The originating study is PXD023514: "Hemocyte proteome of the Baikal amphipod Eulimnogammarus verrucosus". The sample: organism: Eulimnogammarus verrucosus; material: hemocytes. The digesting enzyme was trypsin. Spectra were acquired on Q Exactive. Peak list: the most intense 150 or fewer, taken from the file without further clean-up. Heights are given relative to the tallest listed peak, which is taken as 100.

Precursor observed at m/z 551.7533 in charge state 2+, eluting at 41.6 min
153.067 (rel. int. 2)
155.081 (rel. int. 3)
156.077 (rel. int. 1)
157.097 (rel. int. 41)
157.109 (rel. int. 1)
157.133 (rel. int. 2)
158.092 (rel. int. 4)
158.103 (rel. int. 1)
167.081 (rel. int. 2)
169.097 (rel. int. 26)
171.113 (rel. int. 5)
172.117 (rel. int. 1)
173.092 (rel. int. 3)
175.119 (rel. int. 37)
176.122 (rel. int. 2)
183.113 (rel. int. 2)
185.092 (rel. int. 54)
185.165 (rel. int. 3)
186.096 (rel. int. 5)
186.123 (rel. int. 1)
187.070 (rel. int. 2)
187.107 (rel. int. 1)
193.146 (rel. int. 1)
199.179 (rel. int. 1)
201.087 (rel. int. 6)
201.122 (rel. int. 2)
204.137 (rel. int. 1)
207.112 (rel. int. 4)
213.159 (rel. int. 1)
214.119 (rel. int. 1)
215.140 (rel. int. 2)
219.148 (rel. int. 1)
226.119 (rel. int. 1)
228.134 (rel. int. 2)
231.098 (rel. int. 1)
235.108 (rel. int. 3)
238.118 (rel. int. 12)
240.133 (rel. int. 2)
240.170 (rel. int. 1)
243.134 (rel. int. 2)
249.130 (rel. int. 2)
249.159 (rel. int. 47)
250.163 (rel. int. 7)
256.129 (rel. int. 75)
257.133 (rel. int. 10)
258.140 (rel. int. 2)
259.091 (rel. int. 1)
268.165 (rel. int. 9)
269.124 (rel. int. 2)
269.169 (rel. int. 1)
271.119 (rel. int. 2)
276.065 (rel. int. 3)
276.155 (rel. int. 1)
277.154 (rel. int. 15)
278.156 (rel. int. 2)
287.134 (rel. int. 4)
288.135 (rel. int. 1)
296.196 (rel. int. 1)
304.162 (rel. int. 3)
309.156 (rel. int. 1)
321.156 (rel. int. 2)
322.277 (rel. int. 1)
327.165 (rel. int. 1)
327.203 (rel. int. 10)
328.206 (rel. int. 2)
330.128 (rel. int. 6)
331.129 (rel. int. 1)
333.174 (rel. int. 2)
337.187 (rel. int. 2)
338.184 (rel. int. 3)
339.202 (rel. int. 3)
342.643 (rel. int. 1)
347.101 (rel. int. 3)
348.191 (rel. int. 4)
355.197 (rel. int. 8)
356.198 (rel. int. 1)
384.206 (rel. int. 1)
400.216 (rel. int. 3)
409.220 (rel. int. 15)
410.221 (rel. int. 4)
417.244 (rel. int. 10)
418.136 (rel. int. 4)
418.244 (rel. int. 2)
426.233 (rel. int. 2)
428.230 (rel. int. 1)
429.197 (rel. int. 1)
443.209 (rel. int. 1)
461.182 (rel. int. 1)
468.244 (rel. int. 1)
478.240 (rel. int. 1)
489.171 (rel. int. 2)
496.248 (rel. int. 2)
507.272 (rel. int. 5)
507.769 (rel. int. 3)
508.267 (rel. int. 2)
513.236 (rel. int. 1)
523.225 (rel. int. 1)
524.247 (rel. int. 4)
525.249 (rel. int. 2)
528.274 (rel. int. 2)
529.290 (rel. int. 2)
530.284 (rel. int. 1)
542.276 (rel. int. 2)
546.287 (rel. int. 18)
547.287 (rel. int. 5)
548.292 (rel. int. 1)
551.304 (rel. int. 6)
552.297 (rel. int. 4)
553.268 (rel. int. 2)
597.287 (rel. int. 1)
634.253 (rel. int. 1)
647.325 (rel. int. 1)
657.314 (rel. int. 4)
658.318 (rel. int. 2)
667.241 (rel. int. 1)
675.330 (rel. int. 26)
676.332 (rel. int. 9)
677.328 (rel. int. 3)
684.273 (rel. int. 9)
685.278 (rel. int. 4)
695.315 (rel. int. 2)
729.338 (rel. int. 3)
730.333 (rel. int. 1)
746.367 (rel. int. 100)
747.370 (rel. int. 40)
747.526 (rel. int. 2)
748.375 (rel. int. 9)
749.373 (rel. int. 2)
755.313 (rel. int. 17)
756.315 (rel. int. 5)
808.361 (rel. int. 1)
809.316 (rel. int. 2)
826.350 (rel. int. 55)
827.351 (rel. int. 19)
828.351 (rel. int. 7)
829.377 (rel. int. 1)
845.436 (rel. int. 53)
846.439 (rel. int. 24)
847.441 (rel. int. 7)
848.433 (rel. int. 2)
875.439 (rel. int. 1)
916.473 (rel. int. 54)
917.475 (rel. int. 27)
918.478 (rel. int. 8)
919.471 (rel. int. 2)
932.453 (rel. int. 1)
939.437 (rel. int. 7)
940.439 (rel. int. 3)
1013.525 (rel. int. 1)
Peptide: YLAAC[Carbamidomethyl]DAYR
Confidence: firm
Mods: carbamidomethylation on C5
Formula: C48H71N13O15S
Monoisotopic mass: 1101.4913 Da
Precursor error: +0.6 ppm
Intensity explained: 26%
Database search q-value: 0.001
Observed mass: 1101.492 Da
Order not fixed by the main ion series: none
Peak labels: 157.11 y_1-H2O+; 158.09 y_1-NH3+; 175.12 y_1+; 176.12 y_1+ iso1; 249.16 a_2+; 250.16 a_2+ iso1; 277.15 b_2+; 278.16 b_2+ iso1; 321.16 y_2-NH3+; 338.18 y_2+; 342.64 y_5++; 347.10 int(AC[Carbamidomethyl]D); 348.19 b_3+; 409.22 y_3+; 410.22 y_3+ iso1; 418.14 int(AAC[Carbamidomethyl]D); 524.25 y_4+; 525.25 y_4+ iso1; 667.24 y_5-NH3+; 684.27 y_5+; 685.28 y_5+ iso1; 755.31 y_6+; 756.32 y_6+ iso1; 809.32 y_7-NH3+; 826.35 y_7+; 827.35 y_7+ iso1; 828.35 y_7+ iso2; 939.44 y_8+; 940.44 y_8+ iso1